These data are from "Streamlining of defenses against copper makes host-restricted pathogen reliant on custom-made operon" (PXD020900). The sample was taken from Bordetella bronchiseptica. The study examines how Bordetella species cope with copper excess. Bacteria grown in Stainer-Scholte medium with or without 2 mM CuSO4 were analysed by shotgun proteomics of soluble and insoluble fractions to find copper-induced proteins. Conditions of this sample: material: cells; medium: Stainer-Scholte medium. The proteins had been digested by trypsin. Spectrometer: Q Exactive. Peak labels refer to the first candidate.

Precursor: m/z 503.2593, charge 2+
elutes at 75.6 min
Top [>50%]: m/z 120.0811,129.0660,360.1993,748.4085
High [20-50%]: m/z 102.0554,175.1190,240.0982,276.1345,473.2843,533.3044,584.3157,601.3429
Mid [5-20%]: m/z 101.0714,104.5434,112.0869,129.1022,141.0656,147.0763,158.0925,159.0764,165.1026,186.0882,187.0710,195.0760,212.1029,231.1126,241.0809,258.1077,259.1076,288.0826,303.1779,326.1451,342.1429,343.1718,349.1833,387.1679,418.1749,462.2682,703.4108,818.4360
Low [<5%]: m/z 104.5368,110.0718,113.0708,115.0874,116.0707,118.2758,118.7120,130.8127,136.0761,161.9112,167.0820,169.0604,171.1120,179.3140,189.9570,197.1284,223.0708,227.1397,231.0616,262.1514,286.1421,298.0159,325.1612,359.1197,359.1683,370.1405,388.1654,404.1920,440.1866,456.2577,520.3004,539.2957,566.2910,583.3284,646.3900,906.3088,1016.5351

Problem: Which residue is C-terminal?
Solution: The residue is arginine (R).

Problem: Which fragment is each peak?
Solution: 120.08 is imm F, 360.20 is y3, 748.41 is y6, 473.28 is y4, 175.12 is y1, 240.10 is b2-H2O, 102.06 is a1, 601.34 is y5, 276.13 is internal-QF, 584.32 is y5-NH3, 387.17 is b3-H2O, 258.11 is b2, 101.07 is imm Q, 343.17 is y3-NH3, 186.09 is internal-GQ, 158.09 is y1-NH3, 241.08 is b2-NH3, 303.18 is y2, 112.09 is imm R-NH3, 456.26 is y4-NH3, 404.19 is internal-QFQ, 171.11 is internal-IG

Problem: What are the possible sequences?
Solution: EQFQIGQR
ID confidence: high, 99%

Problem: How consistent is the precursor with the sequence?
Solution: The computed m/z is 503.2592; the error is therefore +0.1 ppm.